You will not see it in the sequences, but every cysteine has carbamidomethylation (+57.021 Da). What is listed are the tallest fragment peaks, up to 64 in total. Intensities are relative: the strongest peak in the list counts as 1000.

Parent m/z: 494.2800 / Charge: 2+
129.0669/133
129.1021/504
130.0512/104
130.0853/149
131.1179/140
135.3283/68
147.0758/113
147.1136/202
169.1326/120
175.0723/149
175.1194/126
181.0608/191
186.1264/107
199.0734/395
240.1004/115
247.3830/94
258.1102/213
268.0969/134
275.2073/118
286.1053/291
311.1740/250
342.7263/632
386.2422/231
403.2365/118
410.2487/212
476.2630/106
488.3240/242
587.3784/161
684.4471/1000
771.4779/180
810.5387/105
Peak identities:
147.1136,y1
275.2073,y2
488.3240,y4
684.4471,y6
342.7263,y6²⁺
771.4779,y7
386.2422,y7²⁺
130.0512,b1
129.1021,y1-H2O
130.0853,y1-NH3
199.0734,b2-H2O
286.1053,b3-H2O
147.0758,int. SS-CO
175.0723,int. SS
311.1740,int. PVN
Sequence: [+42.0106]-SSSPVNVKK
Chance of being right: 99%
Calculated mass: 986.5397 Da; Matched intensity: 68%; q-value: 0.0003; Protein: Heterogeneous nuclear ribonucleoprotein U (Hnrnpu, Q8VEK3); Residues: 2-10; Measured neutral mass: 986.545 Da

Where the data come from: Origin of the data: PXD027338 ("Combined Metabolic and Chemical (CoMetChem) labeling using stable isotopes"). organism=Mus musculus. Cleaved with trypsin. Note that fragmentation was by HCD.